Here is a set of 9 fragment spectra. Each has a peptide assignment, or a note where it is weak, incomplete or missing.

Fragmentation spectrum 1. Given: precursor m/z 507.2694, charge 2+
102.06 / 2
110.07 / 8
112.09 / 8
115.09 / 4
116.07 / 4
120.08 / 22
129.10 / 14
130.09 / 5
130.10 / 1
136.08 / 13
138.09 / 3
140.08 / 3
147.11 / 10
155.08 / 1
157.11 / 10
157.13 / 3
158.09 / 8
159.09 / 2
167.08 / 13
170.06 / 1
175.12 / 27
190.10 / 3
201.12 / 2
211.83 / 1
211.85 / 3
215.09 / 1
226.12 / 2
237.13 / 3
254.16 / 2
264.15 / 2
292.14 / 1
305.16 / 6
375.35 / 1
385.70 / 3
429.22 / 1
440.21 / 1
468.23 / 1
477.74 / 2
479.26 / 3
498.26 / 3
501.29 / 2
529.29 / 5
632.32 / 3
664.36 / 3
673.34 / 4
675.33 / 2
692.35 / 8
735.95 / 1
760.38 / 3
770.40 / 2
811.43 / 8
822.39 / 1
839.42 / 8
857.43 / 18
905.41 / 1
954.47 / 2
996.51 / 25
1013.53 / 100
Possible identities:
  RPQFYFR	99%
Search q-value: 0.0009 | Order taken from the database: none
What each peak is:
102.06 / 2 (?)
110.07 / 8 (?)
112.09 / 8 (imm(R-NH3))
115.09 / 4 (?)
116.07 / 4 (?)
120.08 / 22 (imm(F))
129.10 / 14 (?)
130.09 / 5 (?)
130.10 / 1 (?)
136.08 / 13 (imm(Y))
138.09 / 3 (?)
140.08 / 3 (?)
147.11 / 10 (?)
155.08 / 1 (?)
157.11 / 10 (y1-H2O)
157.13 / 3 (?)
158.09 / 8 (y1-NH3)
159.09 / 2 (?)
167.08 / 13 (?)
170.06 / 1 (?)
175.12 / 27 (y1)
190.10 / 3 (?)
201.12 / 2 (?)
211.83 / 1 (?)
211.85 / 3 (?)
215.09 / 1 (?)
226.12 / 2 (?)
237.13 / 3 (b2-NH3)
254.16 / 2 (b2)
264.15 / 2 (?)
292.14 / 1 (?)
305.16 / 6 (y2-NH3)
375.35 / 1 (?)
385.70 / 3 (?)
429.22 / 1 (y6++)
440.21 / 1 (?)
468.23 / 1 (?)
477.74 / 2 (?)
479.26 / 3 (?)
498.26 / 3 (p-H2O++)
501.29 / 2 (a4)
529.29 / 5 (b4)
632.32 / 3 (y4)
664.36 / 3 (a5)
673.34 / 4 (?)
675.33 / 2 (b5-NH3)
692.35 / 8 (b5)
735.95 / 1 (?)
760.38 / 3 (y5)
770.40 / 2 (?)
811.43 / 8 (?)
822.39 / 1 (?)
839.42 / 8 (b6)
857.43 / 18 (y6)
905.41 / 1 (?)
954.47 / 2 (?)
996.51 / 25 (?)
1013.53 / 100 (p)

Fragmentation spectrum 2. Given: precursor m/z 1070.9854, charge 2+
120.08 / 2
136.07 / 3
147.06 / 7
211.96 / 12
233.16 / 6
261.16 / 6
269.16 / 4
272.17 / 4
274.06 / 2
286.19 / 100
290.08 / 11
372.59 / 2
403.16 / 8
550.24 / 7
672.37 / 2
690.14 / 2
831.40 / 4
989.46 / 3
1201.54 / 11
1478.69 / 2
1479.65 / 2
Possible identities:
  FIC[+71.0371]DIYNPDGTPFEGDPR[+14.0157]	25%
  FIC[+71.0371]DIYNPDGTPFE[+14.0157]GDPR	10%
The fragments leave the site open.
What each peak is (top candidate):
120.08 / 2 (imm(F))
136.07 / 3 (imm(Y))
147.06 / 7 (?)
211.96 / 12 (?)
233.16 / 6 (a2)
261.16 / 6 (b2)
269.16 / 4 (y2-NH3)
272.17 / 4 (?)
274.06 / 2 (?)
286.19 / 100 (y2)
290.08 / 11 (int. C[+71.0371]D)
372.59 / 2 (?)
403.16 / 8 (int. IC[+71.0371]D)
550.24 / 7 (b4)
672.37 / 2 (?)
690.14 / 2 (?)
831.40 / 4 (y7)
989.46 / 3 (y9)
1201.54 / 11 (y11)
1478.69 / 2 (?)
1479.65 / 2 (?)

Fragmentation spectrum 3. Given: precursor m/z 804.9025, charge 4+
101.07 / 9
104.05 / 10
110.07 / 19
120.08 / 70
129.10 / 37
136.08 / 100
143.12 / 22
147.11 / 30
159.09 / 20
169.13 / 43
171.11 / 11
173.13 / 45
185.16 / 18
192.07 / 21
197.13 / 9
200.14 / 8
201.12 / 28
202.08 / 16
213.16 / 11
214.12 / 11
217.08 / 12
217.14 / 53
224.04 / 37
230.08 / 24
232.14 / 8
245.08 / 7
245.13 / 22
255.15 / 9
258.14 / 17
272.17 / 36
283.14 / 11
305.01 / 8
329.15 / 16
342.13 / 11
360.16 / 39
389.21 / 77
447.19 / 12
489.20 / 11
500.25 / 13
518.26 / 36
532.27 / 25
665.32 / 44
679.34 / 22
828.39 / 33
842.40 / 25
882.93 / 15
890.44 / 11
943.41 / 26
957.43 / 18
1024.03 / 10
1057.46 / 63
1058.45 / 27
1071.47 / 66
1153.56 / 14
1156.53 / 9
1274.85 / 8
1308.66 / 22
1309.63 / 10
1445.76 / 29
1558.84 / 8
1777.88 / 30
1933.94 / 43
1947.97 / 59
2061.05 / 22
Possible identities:
  LMDEPE(me)DKLPRPVGADLGLVNDYFEGGQK	15%
  LMDEPEDKLPR(me)PVGADLGLVNDYFEGGQK	5%
  LMDEPED(me)KLPRPVGADLGLVNDYFEGGQK	5%
  LMDEPEDKLPRPVGAD(me)LGLVNDYFEGGQK	5%
The fragments leave the site open.
What each peak is (top candidate):
101.07 / 9 (imm(Q))
104.05 / 10 (imm(M))
110.07 / 19 (?)
120.08 / 70 (imm(F))
129.10 / 37 (y1-H2O)
136.08 / 100 (imm(Y))
143.12 / 22 (int. LG-CO)
147.11 / 30 (y1)
159.09 / 20 (?)
169.13 / 43 (int. PV-CO)
171.11 / 11 (int. LG)
173.13 / 45 (?)
185.16 / 18 (int. LV-CO)
192.07 / 21 (?)
197.13 / 9 (int. PV)
200.14 / 8 (?)
201.12 / 28 (?)
202.08 / 16 (int. ND-CO)
213.16 / 11 (int. LV)
214.12 / 11 (int. VN)
217.08 / 12 (int. DE-CO)
217.14 / 53 (a2)
224.04 / 37 (?)
230.08 / 24 (int. ND)
232.14 / 8 (?)
245.08 / 7 (int. DE)
245.13 / 22 (b2)
255.15 / 9 (?)
258.14 / 17 (y2-NH3)
272.17 / 36 (?)
283.14 / 11 (?)
305.01 / 8 (?)
329.15 / 16 (int. VND)
342.13 / 11 (int. DEP)
360.16 / 39 (b3)
389.21 / 77 (y4)
447.19 / 12 (?)
489.20 / 11 (b4)
500.25 / 13 (y5-H2O)
518.26 / 36 (y5)
532.27 / 25 (?)
665.32 / 44 (y6)
679.34 / 22 (?)
828.39 / 33 (y7)
842.40 / 25 (?)
882.93 / 15 (y17-NH3++)
890.44 / 11 (?)
943.41 / 26 (y8)
957.43 / 18 (?)
1024.03 / 10 (?)
1057.46 / 63 (y9)
1058.45 / 27 (?)
1071.47 / 66 (?)
1153.56 / 14 (?)
1156.53 / 9 (y10)
1274.85 / 8 (?)
1308.66 / 22 (?)
1309.63 / 10 (y12-NH3)
1445.76 / 29 (?)
1558.84 / 8 (?)
1777.88 / 30 (b16)
1933.94 / 43 (?)
1947.97 / 59 (b18)
2061.05 / 22 (b19)

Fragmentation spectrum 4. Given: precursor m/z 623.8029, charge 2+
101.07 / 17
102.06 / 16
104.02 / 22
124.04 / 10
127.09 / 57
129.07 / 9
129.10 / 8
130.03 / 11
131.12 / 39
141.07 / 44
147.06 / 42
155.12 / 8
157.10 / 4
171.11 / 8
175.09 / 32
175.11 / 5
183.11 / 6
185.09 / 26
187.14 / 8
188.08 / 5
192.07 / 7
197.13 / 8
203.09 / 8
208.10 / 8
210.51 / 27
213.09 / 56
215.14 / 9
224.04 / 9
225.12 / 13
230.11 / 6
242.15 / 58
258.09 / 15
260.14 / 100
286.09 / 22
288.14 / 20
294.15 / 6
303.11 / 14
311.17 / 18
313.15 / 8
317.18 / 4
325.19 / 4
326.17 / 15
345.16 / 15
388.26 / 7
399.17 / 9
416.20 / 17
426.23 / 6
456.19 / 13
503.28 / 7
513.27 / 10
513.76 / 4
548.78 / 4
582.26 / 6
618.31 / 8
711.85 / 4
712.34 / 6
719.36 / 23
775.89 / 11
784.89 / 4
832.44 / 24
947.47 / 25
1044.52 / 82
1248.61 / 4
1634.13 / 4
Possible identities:
  AMPDLTDDQLK	99%
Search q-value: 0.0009 | Order taken from the database: A1-M2, Q9-K11
What each peak is:
101.07 / 17 (imm(Q))
102.06 / 16 (?)
104.02 / 22 (?)
124.04 / 10 (?)
127.09 / 57 (?)
129.07 / 9 (?)
129.10 / 8 (y1-H2O)
130.03 / 11 (?)
131.12 / 39 (?)
141.07 / 44 (?)
147.06 / 42 (?)
155.12 / 8 (?)
157.10 / 4 (?)
171.11 / 8 (?)
175.09 / 32 (a2)
175.11 / 5 (?)
183.11 / 6 (?)
185.09 / 26 (?)
187.14 / 8 (?)
188.08 / 5 (?)
192.07 / 7 (?)
197.13 / 8 (?)
203.09 / 8 (b2)
208.10 / 8 (?)
210.51 / 27 (?)
213.09 / 56 (?)
215.14 / 9 (?)
224.04 / 9 (?)
225.12 / 13 (?)
230.11 / 6 (?)
242.15 / 58 (?)
258.09 / 15 (?)
260.14 / 100 (?)
286.09 / 22 (?)
288.14 / 20 (?)
294.15 / 6 (?)
303.11 / 14 (?)
311.17 / 18 (?)
313.15 / 8 (?)
317.18 / 4 (?)
325.19 / 4 (?)
326.17 / 15 (?)
345.16 / 15 (?)
388.26 / 7 (y3)
399.17 / 9 (?)
416.20 / 17 (?)
426.23 / 6 (?)
456.19 / 13 (?)
503.28 / 7 (y4)
513.27 / 10 (?)
513.76 / 4 (y9-H2O++)
548.78 / 4 (?)
582.26 / 6 (?)
618.31 / 8 (y5)
711.85 / 4 (?)
712.34 / 6 (?)
719.36 / 23 (y6)
775.89 / 11 (?)
784.89 / 4 (?)
832.44 / 24 (y7)
947.47 / 25 (y8)
1044.52 / 82 (y9)
1248.61 / 4 (?)
1634.13 / 4 (?)

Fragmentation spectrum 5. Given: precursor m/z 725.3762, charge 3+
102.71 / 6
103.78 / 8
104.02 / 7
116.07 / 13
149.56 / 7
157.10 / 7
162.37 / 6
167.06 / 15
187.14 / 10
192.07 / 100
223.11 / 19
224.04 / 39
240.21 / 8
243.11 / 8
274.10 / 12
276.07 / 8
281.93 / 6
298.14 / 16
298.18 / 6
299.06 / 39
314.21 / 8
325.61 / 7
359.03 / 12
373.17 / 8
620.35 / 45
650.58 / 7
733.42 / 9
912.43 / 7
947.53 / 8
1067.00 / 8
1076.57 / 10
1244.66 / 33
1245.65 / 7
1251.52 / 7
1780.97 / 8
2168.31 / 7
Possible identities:
  VGDTITSAANPAEE(me)ALPGYRK	35%
What each peak is:
102.71 / 6 (?)
103.78 / 8 (?)
104.02 / 7 (?)
116.07 / 13 (?)
149.56 / 7 (?)
157.10 / 7 (b2)
162.37 / 6 (?)
167.06 / 15 (?)
187.14 / 10 (?)
192.07 / 100 (?)
223.11 / 19 (?)
224.04 / 39 (?)
240.21 / 8 (?)
243.11 / 8 (?)
274.10 / 12 (int. GDT)
276.07 / 8 (?)
281.93 / 6 (?)
298.14 / 16 (int. PAE)
298.18 / 6 (?)
299.06 / 39 (?)
314.21 / 8 (?)
325.61 / 7 (?)
359.03 / 12 (?)
373.17 / 8 (b4)
620.35 / 45 (y5)
650.58 / 7 (?)
733.42 / 9 (y6)
912.43 / 7 (b10-H2O)
947.53 / 8 (y8)
1067.00 / 8 (?)
1076.57 / 10 (y9)
1244.66 / 33 (y11)
1245.65 / 7 (?)
1251.52 / 7 (?)
1780.97 / 8 (?)
2168.31 / 7 (?)

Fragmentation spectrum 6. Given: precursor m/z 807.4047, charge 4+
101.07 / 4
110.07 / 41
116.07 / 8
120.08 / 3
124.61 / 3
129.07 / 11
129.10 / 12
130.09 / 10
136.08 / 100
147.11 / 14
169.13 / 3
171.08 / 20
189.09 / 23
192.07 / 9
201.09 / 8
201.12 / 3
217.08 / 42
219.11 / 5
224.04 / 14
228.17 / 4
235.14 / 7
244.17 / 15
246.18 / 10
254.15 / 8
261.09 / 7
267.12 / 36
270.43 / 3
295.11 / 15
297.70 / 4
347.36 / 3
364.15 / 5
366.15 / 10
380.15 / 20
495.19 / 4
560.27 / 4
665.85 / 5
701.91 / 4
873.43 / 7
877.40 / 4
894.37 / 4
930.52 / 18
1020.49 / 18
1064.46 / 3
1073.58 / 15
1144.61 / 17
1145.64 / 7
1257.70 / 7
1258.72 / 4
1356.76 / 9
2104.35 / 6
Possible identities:
  TDYMEPVTHTESGTAHIVLAE(me)GDNSIVVVK	40%
What each peak is:
101.07 / 4 (?)
110.07 / 41 (imm(H))
116.07 / 8 (?)
120.08 / 3 (?)
124.61 / 3 (?)
129.07 / 11 (?)
129.10 / 12 (y1-H2O)
130.09 / 10 (y1-NH3)
136.08 / 100 (imm(Y))
147.11 / 14 (y1)
169.13 / 3 (?)
171.08 / 20 (?)
189.09 / 23 (a2)
192.07 / 9 (?)
201.09 / 8 (int. E(me)G)
201.12 / 3 (int. VT)
217.08 / 42 (b2)
219.11 / 5 (?)
224.04 / 14 (?)
228.17 / 4 (?)
235.14 / 7 (?)
244.17 / 15 (?)
246.18 / 10 (y2)
254.15 / 8 (?)
261.09 / 7 (int. ME)
267.12 / 36 (int. YM-CO)
270.43 / 3 (?)
295.11 / 15 (int. YM)
297.70 / 4 (?)
347.36 / 3 (?)
364.15 / 5 (?)
366.15 / 10 (?)
380.15 / 20 (b3)
495.19 / 4 (?)
560.27 / 4 (?)
665.85 / 5 (?)
701.91 / 4 (?)
873.43 / 7 (?)
877.40 / 4 (?)
894.37 / 4 (?)
930.52 / 18 (y9)
1020.49 / 18 (?)
1064.46 / 3 (?)
1073.58 / 15 (y10)
1144.61 / 17 (y11)
1145.64 / 7 (?)
1257.70 / 7 (y12)
1258.72 / 4 (?)
1356.76 / 9 (y13)
2104.35 / 6 (?)

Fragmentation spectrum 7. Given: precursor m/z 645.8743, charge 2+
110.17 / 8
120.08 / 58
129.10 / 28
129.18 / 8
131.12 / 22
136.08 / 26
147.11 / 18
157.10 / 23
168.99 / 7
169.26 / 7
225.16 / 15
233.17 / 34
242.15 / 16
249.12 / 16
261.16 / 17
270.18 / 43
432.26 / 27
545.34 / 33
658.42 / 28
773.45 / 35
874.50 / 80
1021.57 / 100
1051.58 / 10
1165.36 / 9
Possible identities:
  GVIFTDILTAAR(me)	85%
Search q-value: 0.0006 | Order taken from the database: G1-V2, T9-R12
What each peak is:
110.17 / 8 (?)
120.08 / 58 (imm(F))
129.10 / 28 (a2)
129.18 / 8 (?)
131.12 / 22 (?)
136.08 / 26 (?)
147.11 / 18 (?)
157.10 / 23 (b2)
168.99 / 7 (?)
169.26 / 7 (?)
225.16 / 15 (?)
233.17 / 34 (int. IF-CO)
242.15 / 16 (?)
249.12 / 16 (?)
261.16 / 17 (int. IF)
270.18 / 43 (b3)
432.26 / 27 (y4)
545.34 / 33 (y5)
658.42 / 28 (y6)
773.45 / 35 (y7)
874.50 / 80 (y8)
1021.57 / 100 (y9)
1051.58 / 10 (?)
1165.36 / 9 (?)

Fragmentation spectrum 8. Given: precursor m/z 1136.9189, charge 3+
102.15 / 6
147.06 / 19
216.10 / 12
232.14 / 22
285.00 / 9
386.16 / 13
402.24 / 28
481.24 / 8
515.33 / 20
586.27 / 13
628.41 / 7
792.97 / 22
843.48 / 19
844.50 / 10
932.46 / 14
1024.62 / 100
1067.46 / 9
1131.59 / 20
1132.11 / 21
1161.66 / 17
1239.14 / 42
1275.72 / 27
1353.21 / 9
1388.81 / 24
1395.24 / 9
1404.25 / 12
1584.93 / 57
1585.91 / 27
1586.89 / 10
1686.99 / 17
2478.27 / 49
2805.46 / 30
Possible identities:
  GASC[+71.0371]TITNIGSAGGQ[+0.9840]WFTPVINHPEVAILGIGR	80%
What each peak is:
102.15 / 6 (?)
147.06 / 19 (?)
216.10 / 12 (b3)
232.14 / 22 (y2)
285.00 / 9 (?)
386.16 / 13 (?)
402.24 / 28 (y4)
481.24 / 8 (?)
515.33 / 20 (y5)
586.27 / 13 (b6-H2O)
628.41 / 7 (y6)
792.97 / 22 (y15++)
843.48 / 19 (y16++)
844.50 / 10 (?)
932.46 / 14 (b9)
1024.62 / 100 (y10)
1067.46 / 9 (?)
1131.59 / 20 (y21++)
1132.11 / 21 (?)
1161.66 / 17 (y11)
1239.14 / 42 (y24++)
1275.72 / 27 (y12)
1353.21 / 9 (?)
1388.81 / 24 (y13)
1395.24 / 9 (?)
1404.25 / 12 (?)
1584.93 / 57 (y15)
1585.91 / 27 (?)
1586.89 / 10 (?)
1686.99 / 17 (?)
2478.27 / 49 (?)
2805.46 / 30 (y27)

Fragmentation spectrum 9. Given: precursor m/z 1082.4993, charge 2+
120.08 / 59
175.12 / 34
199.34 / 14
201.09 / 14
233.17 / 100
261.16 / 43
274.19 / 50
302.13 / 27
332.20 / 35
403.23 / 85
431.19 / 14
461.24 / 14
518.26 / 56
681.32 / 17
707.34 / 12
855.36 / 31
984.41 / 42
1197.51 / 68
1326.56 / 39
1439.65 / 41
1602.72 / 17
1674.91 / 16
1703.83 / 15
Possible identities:
  FIAETYLENVEC[+71.0371]YN[+0.9840]EVR	90%
What each peak is:
120.08 / 59 (imm(F))
175.12 / 34 (y1)
199.34 / 14 (?)
201.09 / 14 (int. AE)
233.17 / 100 (a2)
261.16 / 43 (b2)
274.19 / 50 (y2)
302.13 / 27 (?)
332.20 / 35 (b3)
403.23 / 85 (y3)
431.19 / 14 (?)
461.24 / 14 (b4)
518.26 / 56 (y4)
681.32 / 17 (y5)
707.34 / 12 (b6-H2O)
855.36 / 31 (y6)
984.41 / 42 (y7)
1197.51 / 68 (y9)
1326.56 / 39 (y10)
1439.65 / 41 (y11)
1602.72 / 17 (y12)
1674.91 / 16 (?)
1703.83 / 15 (?)

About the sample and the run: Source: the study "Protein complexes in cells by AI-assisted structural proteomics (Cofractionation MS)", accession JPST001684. This sample is of Bacillus subtilis subsp. subtilis str. 168 origin. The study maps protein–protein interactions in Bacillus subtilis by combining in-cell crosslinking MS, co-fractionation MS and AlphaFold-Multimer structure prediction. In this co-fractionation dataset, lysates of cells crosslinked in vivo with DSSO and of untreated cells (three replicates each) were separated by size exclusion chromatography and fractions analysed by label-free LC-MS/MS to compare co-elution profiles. The sample was digested using trypsin. The instrument used was Q Exactive.